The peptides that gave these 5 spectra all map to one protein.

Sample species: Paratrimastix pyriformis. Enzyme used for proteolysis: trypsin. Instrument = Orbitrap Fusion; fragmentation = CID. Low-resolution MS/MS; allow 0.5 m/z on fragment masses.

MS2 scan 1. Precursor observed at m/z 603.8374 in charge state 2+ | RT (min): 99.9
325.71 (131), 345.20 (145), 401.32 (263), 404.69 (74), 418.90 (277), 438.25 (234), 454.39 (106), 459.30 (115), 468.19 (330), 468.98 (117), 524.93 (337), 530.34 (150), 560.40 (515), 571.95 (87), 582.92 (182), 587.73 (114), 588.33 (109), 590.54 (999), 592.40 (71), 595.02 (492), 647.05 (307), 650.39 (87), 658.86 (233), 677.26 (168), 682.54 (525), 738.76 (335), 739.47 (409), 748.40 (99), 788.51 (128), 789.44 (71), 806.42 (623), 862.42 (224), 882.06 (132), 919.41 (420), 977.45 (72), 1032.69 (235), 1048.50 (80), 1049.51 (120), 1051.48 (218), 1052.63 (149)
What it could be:
1. (tmt)-DNAFELLR (0.99)
Annotated peaks:
325.71 131 n/a
345.20 145 b1
401.32 263 y3
404.69 74 n/a
418.90 277 n/a
438.25 234 n/a
454.39 106 n/a
459.30 115 b2
468.19 330 n/a
468.98 117 n/a
524.93 337 n/a
530.34 150 y4 or b3
560.40 515 n/a
571.95 87 n/a
582.92 182 n/a
587.73 114 n/a
588.33 109 n/a
590.54 999 n/a
592.40 71 n/a
595.02 492 precursor-H2O++
647.05 307 n/a
650.39 87 n/a
658.86 233 n/a
677.26 168 b4 or y5
682.54 525 n/a
738.76 335 n/a
739.47 409 n/a
748.40 99 y6
788.51 128 b5-H2O
789.44 71 n/a
806.42 623 b5
862.42 224 y7
882.06 132 n/a
919.41 420 b6
977.45 72 n/a
1032.69 235 b7
1048.50 80 n/a
1049.51 120 n/a
1051.48 218 n/a
1052.63 149 n/a

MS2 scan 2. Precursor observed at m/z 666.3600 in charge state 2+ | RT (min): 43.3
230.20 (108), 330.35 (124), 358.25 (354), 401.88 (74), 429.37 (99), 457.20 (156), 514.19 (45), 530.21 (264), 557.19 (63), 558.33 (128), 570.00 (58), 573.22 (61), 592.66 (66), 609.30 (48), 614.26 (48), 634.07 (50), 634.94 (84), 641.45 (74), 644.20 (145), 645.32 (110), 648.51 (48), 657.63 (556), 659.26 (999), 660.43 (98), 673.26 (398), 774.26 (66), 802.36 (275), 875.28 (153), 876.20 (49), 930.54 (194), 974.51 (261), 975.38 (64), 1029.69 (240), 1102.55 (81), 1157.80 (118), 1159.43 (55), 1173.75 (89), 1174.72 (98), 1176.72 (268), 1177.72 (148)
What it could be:
1. (tmt)-QVTDEQVQR (0.99)
Annotated peaks:
230.20 108 n/a
330.35 124 a1 or y5++
358.25 354 b1
401.88 74 n/a
429.37 99 a2
457.20 156 b2
514.19 45 n/a
530.21 264 y4
557.19 63 n/a
558.33 128 b3
570.00 58 n/a
573.22 61 n/a
592.66 66 n/a
609.30 48 n/a
614.26 48 n/a
634.07 50 n/a
634.94 84 n/a
641.45 74 y5-H2O
644.20 145 n/a
645.32 110 n/a
648.51 48 n/a
657.63 556 precursor-H2O++
659.26 999 y5
660.43 98 y5 isotope
673.26 398 b4
774.26 66 y6
802.36 275 b5
875.28 153 y7
876.20 49 y7 isotope
930.54 194 b6
974.51 261 y8
975.38 64 y8 isotope
1029.69 240 b7
1102.55 81 n/a
1157.80 118 b8
1159.43 55 n/a
1173.75 89 n/a
1174.72 98 n/a
1176.72 268 n/a
1177.72 148 n/a

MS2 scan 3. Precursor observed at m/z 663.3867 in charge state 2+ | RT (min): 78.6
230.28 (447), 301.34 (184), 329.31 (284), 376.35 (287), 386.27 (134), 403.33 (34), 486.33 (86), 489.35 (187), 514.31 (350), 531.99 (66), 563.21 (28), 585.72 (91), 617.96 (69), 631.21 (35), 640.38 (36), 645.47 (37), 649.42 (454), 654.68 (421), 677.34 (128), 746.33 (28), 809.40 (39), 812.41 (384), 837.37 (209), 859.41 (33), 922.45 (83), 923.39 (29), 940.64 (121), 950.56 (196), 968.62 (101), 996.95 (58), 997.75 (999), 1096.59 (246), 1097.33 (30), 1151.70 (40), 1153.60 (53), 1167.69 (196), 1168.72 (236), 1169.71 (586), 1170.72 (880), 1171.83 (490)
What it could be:
1. (tmt)-VGQYC(cam)LK(tmt) (0.99)
Annotated peaks:
230.28 447 n/a
301.34 184 a1
329.31 284 b1
376.35 287 y1
386.27 134 b2
403.33 34 n/a
486.33 86 a3
489.35 187 y2
514.31 350 b3
531.99 66 n/a
563.21 28 n/a
585.72 91 n/a
617.96 69 n/a
631.21 35 n/a
640.38 36 n/a
645.47 37 n/a
649.42 454 y3
654.68 421 precursor-H2O++
677.34 128 b4
746.33 28 n/a
809.40 39 a5
812.41 384 y4
837.37 209 b5
859.41 33 n/a
922.45 83 a6 or y5-H2O
923.39 29 n/a
940.64 121 y5
950.56 196 b6
968.62 101 n/a
996.95 58 n/a
997.75 999 y6
1096.59 246 n/a
1097.33 30 n/a
1151.70 40 n/a
1153.60 53 n/a
1167.69 196 n/a
1168.72 236 n/a
1169.71 586 n/a
1170.72 880 n/a
1171.83 490 n/a

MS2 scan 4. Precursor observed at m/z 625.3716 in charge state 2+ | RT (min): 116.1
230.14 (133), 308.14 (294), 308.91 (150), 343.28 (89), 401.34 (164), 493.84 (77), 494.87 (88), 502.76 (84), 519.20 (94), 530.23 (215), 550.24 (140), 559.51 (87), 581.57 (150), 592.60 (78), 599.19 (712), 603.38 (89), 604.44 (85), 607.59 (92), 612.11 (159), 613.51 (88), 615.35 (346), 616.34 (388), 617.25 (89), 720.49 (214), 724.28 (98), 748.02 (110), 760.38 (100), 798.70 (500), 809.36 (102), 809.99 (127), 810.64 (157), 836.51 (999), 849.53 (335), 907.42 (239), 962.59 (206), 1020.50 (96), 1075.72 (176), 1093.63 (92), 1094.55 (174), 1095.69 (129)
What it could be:
1. (tmt)-LFTEEILR (0.99)
Annotated peaks:
230.14 133 n/a
308.14 294 n/a
308.91 150 n/a
343.28 89 b1
401.34 164 y3
493.84 77 n/a
494.87 88 n/a
502.76 84 n/a
519.20 94 n/a
530.23 215 y4
550.24 140 n/a
559.51 87 n/a
581.57 150 n/a
592.60 78 n/a
599.19 712 n/a
603.38 89 n/a
604.44 85 n/a
607.59 92 n/a
612.11 159 n/a
613.51 88 n/a
615.35 346 n/a
616.34 388 precursor-H2O++
617.25 89 n/a
720.49 214 b4
724.28 98 n/a
748.02 110 n/a
760.38 100 y6
798.70 500 n/a
809.36 102 n/a
809.99 127 n/a
810.64 157 n/a
836.51 999 n/a
849.53 335 b5
907.42 239 y7
962.59 206 b6
1020.50 96 n/a
1075.72 176 b7
1093.63 92 n/a
1094.55 174 n/a
1095.69 129 n/a

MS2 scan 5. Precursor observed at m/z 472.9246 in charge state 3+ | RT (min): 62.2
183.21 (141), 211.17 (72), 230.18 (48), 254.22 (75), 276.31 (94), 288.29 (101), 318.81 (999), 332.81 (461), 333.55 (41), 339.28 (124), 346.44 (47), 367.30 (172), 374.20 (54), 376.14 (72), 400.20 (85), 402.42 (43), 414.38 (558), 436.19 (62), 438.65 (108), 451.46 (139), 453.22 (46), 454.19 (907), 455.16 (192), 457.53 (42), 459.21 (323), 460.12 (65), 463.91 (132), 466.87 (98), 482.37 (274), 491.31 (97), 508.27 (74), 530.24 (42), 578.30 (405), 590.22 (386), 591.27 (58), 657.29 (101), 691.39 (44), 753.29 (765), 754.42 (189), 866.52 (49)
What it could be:
1. (tmt)-SHPLYMGLNR (0.99)
Annotated peaks:
183.21 141 n/a
211.17 72 n/a
230.18 48 y4++
254.22 75 n/a
276.31 94 b3++
288.29 101 n/a
318.81 999 n/a
332.81 461 b4++
333.55 41 n/a
339.28 124 n/a
346.44 47 n/a
367.30 172 n/a
374.20 54 n/a
376.14 72 n/a
400.20 85 n/a
402.42 43 n/a
414.38 558 b5++
436.19 62 b2-H2O
438.65 108 n/a
451.46 139 n/a
453.22 46 n/a
454.19 907 b2
455.16 192 b2 isotope
457.53 42 n/a
459.21 323 y4
460.12 65 y4 isotope
463.91 132 n/a
466.87 98 precursor-H2O+++
482.37 274 y8++
491.31 97 n/a
508.27 74 b7++
530.24 42 n/a
578.30 405 n/a
590.22 386 y5
591.27 58 y5 isotope
657.29 101 n/a
691.39 44 n/a
753.29 765 y6
754.42 189 y6 isotope
866.52 49 y7

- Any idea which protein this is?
  Malic enzyme (PAPYR_8487, A0ABQ8UD51).

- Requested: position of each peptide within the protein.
  VGQYCLK (38-44), SHPLYMGLNR (136-145), DNAFELLR (181-188), LFTEEILR (319-326), QVTDEQVQR (421-429).

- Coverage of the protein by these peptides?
  In residues: 42 of 487, or 9%.